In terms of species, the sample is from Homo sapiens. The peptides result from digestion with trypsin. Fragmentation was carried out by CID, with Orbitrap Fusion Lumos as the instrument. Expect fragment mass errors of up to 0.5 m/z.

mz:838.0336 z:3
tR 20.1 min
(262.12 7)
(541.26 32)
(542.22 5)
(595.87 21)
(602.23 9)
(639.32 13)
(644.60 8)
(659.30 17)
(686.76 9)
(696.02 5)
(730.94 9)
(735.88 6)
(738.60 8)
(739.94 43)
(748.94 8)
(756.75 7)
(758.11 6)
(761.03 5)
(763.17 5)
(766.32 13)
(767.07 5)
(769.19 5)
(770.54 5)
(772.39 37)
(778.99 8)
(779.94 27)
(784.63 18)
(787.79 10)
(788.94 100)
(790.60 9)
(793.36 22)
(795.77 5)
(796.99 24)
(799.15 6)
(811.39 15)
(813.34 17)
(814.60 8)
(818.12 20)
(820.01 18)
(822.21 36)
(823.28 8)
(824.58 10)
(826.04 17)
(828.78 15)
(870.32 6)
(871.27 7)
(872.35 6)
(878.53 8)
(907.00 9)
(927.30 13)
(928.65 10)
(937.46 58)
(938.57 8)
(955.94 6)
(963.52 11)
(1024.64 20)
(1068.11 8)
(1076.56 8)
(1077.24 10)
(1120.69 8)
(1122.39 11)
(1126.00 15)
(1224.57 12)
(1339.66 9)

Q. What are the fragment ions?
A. 262.12: y2+ +SR | 602.23: y5+ +PQD | 659.30: y6+ +G | 822.21: y7+ +Y | 937.46: y8+ +D | 1224.57: y11+ +SLS | 1339.66: y12+ +D | 639.32: b4+ | 793.36: b6+ +PG | 927.30: b16++ | 1126.00: b20++ | 928.65: y18-H2O++ | 541.26: b4-H3PO4+ | 595.87: b11-H3PO4++ | 696.02: b13-H3PO4++ | 735.88: b13-H2O++ | 796.99: b15-H3PO4++ | 878.53: b16-H3PO4++ | 907.00: b17-H3PO4++ | 1077.24: b20-H3PO4++ | 1120.69: b21-H3PO4++ | 542.22: b4-H3PO4+ iso1 | 823.28: y7+ iso1 | 938.57: y8+ iso1

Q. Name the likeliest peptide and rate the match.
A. (+229.16)-GNAS(+79.97)PGAATHDSLSDYGPQDSR
How sure: 90%
Not ruled out: (+229.16)-GNASPGAAT(+79.97)HDSLSDYGPQDSR (5%)

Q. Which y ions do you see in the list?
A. y2, y5, y6, y7, y8, y11 and y12.

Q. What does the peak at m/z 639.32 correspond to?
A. Ion b4+ is the peak at m/z 639.32: the first 4 residues (GNAS), charge 1+.

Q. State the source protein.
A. Transcription factor 20 (TCF20, Q9UGU0), residues 963 to 984.